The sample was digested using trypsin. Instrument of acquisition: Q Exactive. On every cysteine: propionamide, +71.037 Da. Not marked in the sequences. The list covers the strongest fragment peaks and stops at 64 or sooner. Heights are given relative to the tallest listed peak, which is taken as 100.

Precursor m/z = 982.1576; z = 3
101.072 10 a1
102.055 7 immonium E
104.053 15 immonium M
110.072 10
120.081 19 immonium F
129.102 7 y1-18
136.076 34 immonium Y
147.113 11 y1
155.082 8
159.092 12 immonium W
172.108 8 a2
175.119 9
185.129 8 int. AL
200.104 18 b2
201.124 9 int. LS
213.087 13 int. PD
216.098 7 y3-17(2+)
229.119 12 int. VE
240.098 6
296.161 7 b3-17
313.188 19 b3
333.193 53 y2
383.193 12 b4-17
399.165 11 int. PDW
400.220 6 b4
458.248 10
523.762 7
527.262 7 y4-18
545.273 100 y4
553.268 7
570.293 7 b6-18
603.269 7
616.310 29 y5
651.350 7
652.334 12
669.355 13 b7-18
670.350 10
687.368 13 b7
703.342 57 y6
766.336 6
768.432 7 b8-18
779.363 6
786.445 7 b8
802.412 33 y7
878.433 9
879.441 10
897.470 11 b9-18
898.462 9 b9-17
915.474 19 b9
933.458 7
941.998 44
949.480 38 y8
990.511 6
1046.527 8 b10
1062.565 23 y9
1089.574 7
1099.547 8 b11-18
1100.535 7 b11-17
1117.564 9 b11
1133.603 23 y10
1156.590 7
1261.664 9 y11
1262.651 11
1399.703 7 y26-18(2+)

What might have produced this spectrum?
1) QALSSTVVEMAYSTSQQALFVSAPDWK: confident, 99%

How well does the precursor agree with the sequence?
We calculate m/z 982.1514, so the error is +6.3 ppm.